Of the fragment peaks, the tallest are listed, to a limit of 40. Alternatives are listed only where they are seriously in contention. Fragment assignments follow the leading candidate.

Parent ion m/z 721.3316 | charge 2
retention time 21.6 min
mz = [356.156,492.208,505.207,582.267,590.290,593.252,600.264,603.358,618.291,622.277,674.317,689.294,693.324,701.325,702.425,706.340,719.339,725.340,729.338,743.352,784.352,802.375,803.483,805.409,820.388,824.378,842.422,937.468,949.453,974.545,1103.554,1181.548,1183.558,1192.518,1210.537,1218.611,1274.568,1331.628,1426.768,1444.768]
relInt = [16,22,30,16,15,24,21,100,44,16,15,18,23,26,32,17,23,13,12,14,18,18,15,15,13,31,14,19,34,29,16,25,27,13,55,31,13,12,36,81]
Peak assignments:
622.277 y5
824.378 y7 +TT
937.468 y8 +L
505.207 b5
618.291 b6 +L
719.339 b7 +T
820.388 b8 +T
1210.537 b11 +FNE
356.156 b4-H2O
701.325 b7-H2O
802.375 b8-H2O
949.453 b9-H2O
492.208 internal TFNE
Potential peptides:
#1 NSTAMLTTFNEVN, 0.90
PTMs: none; Molecular formula: C60H96N16O23S; Theoretical neutral mass: 1440.6555 Da; Bonds covered: 5 of 12; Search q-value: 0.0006; Neutral mass: 1440.649 Da; Cleavage: one end was not made by the enzyme; Order not shown by the fragments: N1-M5, F9-E11, V12-N13

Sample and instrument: Proteolytic enzyme: trypsin. Instrument: timsTOF Pro.